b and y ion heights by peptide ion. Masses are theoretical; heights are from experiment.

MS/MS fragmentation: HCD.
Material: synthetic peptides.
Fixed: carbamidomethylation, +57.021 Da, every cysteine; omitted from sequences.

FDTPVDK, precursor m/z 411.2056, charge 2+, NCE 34
BEGIN PEAKS
147.113 <43> (y1+)
229.634 <10> (y4++)
262.140 <98> (y2+)
263.103 <46> (b2+)
361.208 <18> (y3+)
364.150 <2> (b3+)
458.261 <100> (y4+)
559.309 <38> (y5+)
674.336 <31> (y6+)
END PEAKS

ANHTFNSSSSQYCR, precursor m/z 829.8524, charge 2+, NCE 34
BEGIN PEAKS
175.119 <13> (y1+)
323.146 <43> (b3+)
335.150 <10> (y2+)
424.194 <20> (b4+)
713.304 <12> (y5+)
737.312 <30> (y12++)
800.336 <18> (y6+)
887.368 <29> (y7+)
974.400 <36> (y8+)
1088.443 <61> (y9+)
1235.511 <100> (y10+)
1336.559 <80> (y11+)
END PEAKS

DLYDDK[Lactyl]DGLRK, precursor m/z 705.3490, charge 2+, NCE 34
BEGIN PEAKS
147.113 <20> (y1+)
229.118 <44> (b2+)
303.214 <8> (y2+)
392.182 <4> (b3+)
394.735 <8> (y6++)
416.298 <2> (y3+)
452.248 <18> (y7++)
473.319 <55> (y4+)
507.209 <5> (b4+)
509.762 <14> (y8++)
588.346 <30> (y5+)
591.293 <51> (y9++)
622.235 <2> (b5+)
647.836 <10> (y10++)
788.462 <37> (y6+)
903.489 <44> (y7+)
1018.516 <100> (y8+)
1181.580 <74> (y9+)
1263.585 <3> (b10+)
END PEAKS

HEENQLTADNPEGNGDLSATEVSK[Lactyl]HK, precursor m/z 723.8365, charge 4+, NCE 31
BEGIN PEAKS
147.113 <43> (y1+)
267.109 <20> (b2+)
284.172 <32> (y2+)
319.630 <15> (b5++)
376.172 <27> (b6++)
396.151 <8> (b3+)
400.219 <4> (y6++)
426.696 <66> (b7++)
450.743 <8> (y7++)
462.215 <7> (b8++)
486.261 <16> (y8++)
510.194 <29> (b4+)
529.777 <8> (y9++)
571.320 <77> (y4+)
580.951 <32> (y16+++)
638.253 <88> (b5+)
670.388 <32> (y5+)
672.344 <4> (y12++)
729.365 <3> (y13++)
751.337 <50> (b6+)
757.876 <43> (y14++)
775.329 <5> (b14++)
799.431 <34> (y6+)
822.397 <19> (y15++)
852.385 <25> (b7+)
861.354 <2> (b16++)
870.924 <100> (y16++)
900.479 <29> (y7+)
923.422 <10> (b8+)
927.945 <10> (y17++)
971.516 <21> (y8+)
985.458 <6> (y18++)
1020.977 <6> (y19++)
1038.449 <60> (b9+)
1047.454 <7> (b20++)
1058.548 <28> (y9+)
1071.501 <2> (y20++)
1152.492 <33> (b10+)
1161.510 <1> (b22++)
1171.632 <16> (y10+)
1286.659 <3> (y11+)
1343.680 <10> (y12+)
1457.723 <4> (y13+)
1514.745 <8> (y14+)
1643.787 <2> (y15+)
END PEAKS

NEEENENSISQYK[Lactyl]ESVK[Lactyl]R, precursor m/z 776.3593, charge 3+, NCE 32
BEGIN PEAKS
175.119 <63> (y1+)
244.093 <46> (b2+)
373.135 <32> (b3+)
375.235 <21> (y2+)
445.751 <7> (y6++)
474.303 <10> (y3+)
502.178 <13> (b4+)
527.282 <15> (y7++)
561.336 <58> (y4+)
616.221 <14> (b5+)
634.828 <5> (y9++)
690.378 <100> (y5+)
691.370 <18> (y10++)
890.494 <75> (y6+)
946.338 <9> (b8+)
1042.493 <1> (y16++)
1053.557 <69> (y7+)
1059.422 <5> (b9+)
1146.455 <1> (b10+)
1181.616 <16> (y8+)
1268.648 <35> (y9+)
1381.732 <1> (y10+)
1437.576 <1> (b12+)
END PEAKS

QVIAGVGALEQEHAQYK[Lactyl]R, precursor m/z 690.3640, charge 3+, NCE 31
BEGIN PEAKS
175.119 <100> (y1+)
228.134 <49> (b2+)
375.235 <4> (y2+)
437.730 <5> (y6++)
469.277 <1> (b5+)
502.251 <2> (y7++)
538.298 <12> (y3+)
630.802 <11> (y9++)
666.357 <33> (y4+)
666.849 <3> (b13++)
702.367 <8> (b14++)
722.863 <13> (y11++)
737.394 <39> (y5+)
751.373 <48> (y12++)
800.908 <8> (y13++)
829.418 <62> (y14++)
864.937 <47> (y15++)
874.453 <27> (y6+)
921.479 <29> (y16++)
947.987 <7> (b17++)
1003.496 <18> (y7+)
1066.589 <5> (b11+)
1131.554 <13> (y8+)
1195.632 <2> (b12+)
1260.597 <5> (y9+)
1373.681 <5> (y10+)
1501.739 <5> (y12+)
END PEAKS

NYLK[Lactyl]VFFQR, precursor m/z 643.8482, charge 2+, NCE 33
BEGIN PEAKS
175.119 <26> (y1+)
278.114 <34> (b2+)
303.178 <7> (y2+)
391.198 <28> (b3+)
450.246 <22> (y3+)
591.314 <6> (b4+)
597.314 <56> (y4+)
696.383 <83> (y5+)
896.499 <100> (y6+)
1009.583 <83> (y7+)
END PEAKS

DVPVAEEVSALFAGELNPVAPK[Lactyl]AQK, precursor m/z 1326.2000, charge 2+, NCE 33
BEGIN PEAKS
147.113 <4> (y1+)
215.103 <2> (b2+)
275.171 <2> (y2+)
312.155 <7> (b3+)
346.208 <13> (y3+)
411.224 <3> (b4+)
482.261 <6> (b5+)
546.325 <4> (y4+)
611.304 <8> (b6+)
643.377 <100> (y5+)
714.414 <31> (y6+)
740.346 <14> (b7+)
771.420 <2> (y14++)
839.415 <11> (b8+)
910.536 <40> (y8+)
926.447 <3> (b9+)
997.484 <6> (b10+)
1024.579 <12> (y9+)
1110.568 <6> (b11+)
1137.663 <6> (y10+)
1257.636 <3> (b12+)
1266.705 <2> (y11+)
1323.727 <17> (y12+)
1394.764 <8> (y13+)
1541.832 <10> (y14+)
1654.916 <4> (y15+)
1725.953 <2> (y16+)
1812.985 <3> (y17+)
END PEAKS

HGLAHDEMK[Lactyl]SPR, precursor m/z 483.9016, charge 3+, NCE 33
BEGIN PEAKS
175.119 <19> (y1+)
195.088 <20> (b2+)
258.638 <61> (b5++)
272.172 <19> (y2+)
280.164 <21> (y4++)
308.172 <23> (b3+)
316.151 <100> (b6++)
345.684 <4> (y5++)
359.204 <47> (y3+)
379.209 <89> (b4+)
380.672 <69> (b7++)
446.193 <5> (b8++)
516.268 <11> (b5+)
536.248 <31> (y8++)
546.251 <4> (b9++)
559.320 <64> (y4+)
571.767 <11> (y9++)
589.767 <1> (b10++)
628.309 <2> (y10++)
631.295 <9> (b6+)
656.819 <26> (y11++)
690.360 <65> (y5+)
760.337 <8> (b7+)
819.403 <56> (y6+)
891.378 <7> (b8+)
934.430 <82> (y7+)
1071.489 <8> (y8+)
1142.526 <5> (y9+)
END PEAKS

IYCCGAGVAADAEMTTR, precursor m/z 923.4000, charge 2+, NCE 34
BEGIN PEAKS
175.119 <12> (y1+)
276.167 <4> (y2+)
277.155 <16> (b2+)
377.214 <7> (y3+)
437.185 <13> (b3+)
508.255 <17> (y4+)
637.297 <7> (y5+)
654.237 <1> (b5+)
708.334 <48> (y6+)
725.275 <2> (b6+)
782.296 <1> (b7+)
785.326 <1> (y15++)
823.361 <19> (y7+)
881.364 <2> (b8+)
894.399 <34> (y8+)
965.436 <100> (y9+)
1064.504 <20> (y10+)
1121.526 <81> (y11+)
1192.563 <25> (y12+)
1249.584 <58> (y13+)
1409.615 <40> (y14+)
1569.645 <16> (y15+)
1570.633 <10> (b15+)
1732.709 <1> (y16+)
END PEAKS

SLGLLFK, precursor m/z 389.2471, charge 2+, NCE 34
BEGIN PEAKS
147.113 <50> (y1+)
201.123 <2> (b2+)
258.145 <1> (b3+)
294.181 <100> (y2+)
371.229 <49> (b4+)
484.313 <2> (b5+)
END PEAKS

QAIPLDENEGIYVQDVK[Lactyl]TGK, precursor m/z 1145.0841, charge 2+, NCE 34
BEGIN PEAKS
147.113 <15> (y1+)
200.103 <100> (b2+)
204.134 <24> (y2+)
305.182 <43> (y3+)
313.187 <87> (b3+)
505.298 <78> (y4+)
604.366 <30> (y5+)
719.393 <35> (y6+)
847.452 <41> (y7+)
946.520 <46> (y8+)
988.994 <21> (y17++)
1067.500 <8> (b10+)
1109.584 <77> (y9+)
1222.668 <14> (y10+)
1279.689 <49> (y11+)
1408.732 <17> (y12+)
1522.775 <15> (y13+)
1651.817 <9> (y14+)
1766.844 <10> (y15+)
1976.981 <15> (y17+)
END PEAKS